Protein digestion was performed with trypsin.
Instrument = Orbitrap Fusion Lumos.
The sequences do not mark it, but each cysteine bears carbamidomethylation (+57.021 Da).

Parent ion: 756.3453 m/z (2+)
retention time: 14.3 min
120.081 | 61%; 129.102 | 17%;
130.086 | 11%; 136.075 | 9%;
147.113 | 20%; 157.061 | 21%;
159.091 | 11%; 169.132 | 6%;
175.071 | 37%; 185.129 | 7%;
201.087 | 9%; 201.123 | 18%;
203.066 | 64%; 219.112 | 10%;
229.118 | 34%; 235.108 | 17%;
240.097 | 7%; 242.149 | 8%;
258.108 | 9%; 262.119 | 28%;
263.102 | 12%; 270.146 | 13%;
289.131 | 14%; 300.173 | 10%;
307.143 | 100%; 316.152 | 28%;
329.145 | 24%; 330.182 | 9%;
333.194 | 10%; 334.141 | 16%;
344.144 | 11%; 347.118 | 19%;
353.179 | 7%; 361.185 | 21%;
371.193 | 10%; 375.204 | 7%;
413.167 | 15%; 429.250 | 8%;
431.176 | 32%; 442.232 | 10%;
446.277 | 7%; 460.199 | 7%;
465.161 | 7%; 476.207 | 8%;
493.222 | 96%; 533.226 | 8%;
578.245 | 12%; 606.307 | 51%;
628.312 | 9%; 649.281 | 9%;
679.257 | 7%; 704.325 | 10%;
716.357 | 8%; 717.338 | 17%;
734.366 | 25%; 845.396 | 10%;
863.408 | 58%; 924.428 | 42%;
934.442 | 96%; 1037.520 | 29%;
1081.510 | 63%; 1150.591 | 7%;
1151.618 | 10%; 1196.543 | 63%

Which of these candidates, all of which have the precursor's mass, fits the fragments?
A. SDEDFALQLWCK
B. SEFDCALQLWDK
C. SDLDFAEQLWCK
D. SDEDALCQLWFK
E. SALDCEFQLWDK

Answer: C
b and y ions matched: 6 for A, 1 for B, 14 for C, 2 for D and 1 for E.

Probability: 99%
Peak labels: 120.081 (imm F), 129.102 (y1-H2O), 130.086 (y1-NH3), 147.113 (y1), 159.091 (imm W), 175.071 (a2), 201.087 (internal AE), 201.123 (internal DL-CO), 203.066 (b2), 219.112 (internal FA), 229.118 (internal DL), 235.108 (internal DF-CO), 240.097 (internal EQ-H2O), 242.149 (internal QL), 258.108 (internal EQ), 263.102 (internal DF), 289.131 (y2-H2O), 307.143 (y2), 316.152 (b3), 329.145 (internal AEQ), 334.141 (internal DFA), 344.144 (internal DLD), 347.118 (internal WC), 353.179 (internal EQL-H2O), 371.193 (internal EQL), 413.167 (b4-H2O), 431.176 (b4), 442.232 (internal AEQL), 460.199 (internal LWC), 493.222 (y3), 578.245 (b5), 606.307 (y4), 649.281 (b6), 717.338 (y5-NH3), 734.366 (y5), 845.396 (y6-H2O), 863.408 (y6), 934.442 (y7), 1081.510 (y8), 1196.543 (y9)